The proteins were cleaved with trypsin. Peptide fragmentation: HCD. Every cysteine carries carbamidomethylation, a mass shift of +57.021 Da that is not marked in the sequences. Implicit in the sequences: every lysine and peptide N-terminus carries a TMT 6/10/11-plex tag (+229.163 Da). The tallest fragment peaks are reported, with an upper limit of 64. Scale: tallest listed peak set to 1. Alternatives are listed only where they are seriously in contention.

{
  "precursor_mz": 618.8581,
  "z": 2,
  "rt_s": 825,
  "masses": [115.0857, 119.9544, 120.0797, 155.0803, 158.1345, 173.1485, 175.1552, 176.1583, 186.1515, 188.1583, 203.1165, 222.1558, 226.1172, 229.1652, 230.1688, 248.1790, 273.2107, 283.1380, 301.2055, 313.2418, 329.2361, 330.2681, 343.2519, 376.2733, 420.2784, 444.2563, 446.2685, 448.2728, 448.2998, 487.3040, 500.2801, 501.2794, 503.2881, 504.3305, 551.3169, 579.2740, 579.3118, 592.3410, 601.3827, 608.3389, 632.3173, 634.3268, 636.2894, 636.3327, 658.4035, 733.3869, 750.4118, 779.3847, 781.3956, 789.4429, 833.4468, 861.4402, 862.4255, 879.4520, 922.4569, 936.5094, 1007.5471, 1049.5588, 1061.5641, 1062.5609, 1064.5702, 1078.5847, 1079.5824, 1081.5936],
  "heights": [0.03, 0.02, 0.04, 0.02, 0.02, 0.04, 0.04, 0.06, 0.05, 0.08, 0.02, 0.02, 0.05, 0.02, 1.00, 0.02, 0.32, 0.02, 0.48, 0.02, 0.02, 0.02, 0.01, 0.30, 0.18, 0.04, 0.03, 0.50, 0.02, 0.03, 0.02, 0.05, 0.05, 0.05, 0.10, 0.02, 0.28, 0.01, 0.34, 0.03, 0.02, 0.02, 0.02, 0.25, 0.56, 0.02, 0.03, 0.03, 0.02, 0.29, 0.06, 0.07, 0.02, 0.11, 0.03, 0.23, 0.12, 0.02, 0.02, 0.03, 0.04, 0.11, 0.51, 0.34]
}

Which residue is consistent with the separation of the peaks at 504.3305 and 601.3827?
The gap comes to 97.0522. The residue that fits is proline (P), residue mass 97.0528.

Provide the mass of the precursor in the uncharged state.
1235.702 Da, calculated as (m/z − 1.00728) × 2.

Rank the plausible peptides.
AFMGPQK (confident, 99%)

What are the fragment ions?
120.0797: immonium F
155.0803: int GP
226.1172: int PQ
230.1688: tag ion
273.2107: a1+
283.1380: int GPQ
301.2055: b1+
376.2733: y1+
420.2784: a2+
448.2728: b2+
487.3040: y2-NH3+
504.3305: y2+
551.3169: a3+
579.3118: b3+
601.3827: y3+
608.3389: a4+
636.3327: b4+
658.4035: y4+
733.3869: b5+
789.4429: y5+
833.4468: a6+
861.4402: b6+
936.5094: y6+

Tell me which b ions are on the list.
b1, b2, b3, b4, b5 and b6.